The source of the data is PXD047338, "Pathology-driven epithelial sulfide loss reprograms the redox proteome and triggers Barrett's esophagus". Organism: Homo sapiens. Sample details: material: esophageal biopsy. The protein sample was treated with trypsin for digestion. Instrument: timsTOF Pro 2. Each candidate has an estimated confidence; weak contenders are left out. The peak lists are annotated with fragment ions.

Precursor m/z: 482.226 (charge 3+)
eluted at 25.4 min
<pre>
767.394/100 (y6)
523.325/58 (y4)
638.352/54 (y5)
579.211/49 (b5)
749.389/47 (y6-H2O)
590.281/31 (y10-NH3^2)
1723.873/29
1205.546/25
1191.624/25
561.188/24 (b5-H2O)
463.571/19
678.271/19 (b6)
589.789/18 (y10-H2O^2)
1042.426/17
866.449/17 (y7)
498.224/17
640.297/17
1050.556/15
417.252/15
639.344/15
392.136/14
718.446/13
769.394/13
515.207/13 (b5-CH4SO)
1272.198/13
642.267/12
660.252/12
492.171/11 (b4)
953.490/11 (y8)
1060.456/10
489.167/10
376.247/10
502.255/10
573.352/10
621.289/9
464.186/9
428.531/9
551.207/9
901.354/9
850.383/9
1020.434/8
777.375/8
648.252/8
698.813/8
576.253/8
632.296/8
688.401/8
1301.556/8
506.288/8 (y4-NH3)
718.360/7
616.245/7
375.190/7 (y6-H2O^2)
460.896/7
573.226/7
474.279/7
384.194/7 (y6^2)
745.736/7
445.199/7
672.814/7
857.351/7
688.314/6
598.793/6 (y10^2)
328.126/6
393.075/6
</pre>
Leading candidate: TM[+15.9949]QDSVEDFKTK
Probability: 99%
Elemental formula: C60H97N15O24S
Calculated monoisotopic mass: 1443.6552 Da
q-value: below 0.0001
From protein: Keratin, type II cytoskeletal 4 (KRT4, P19013)
Position in protein: 215-226
Species: Homo sapiens
Observed mass: 1443.656 Da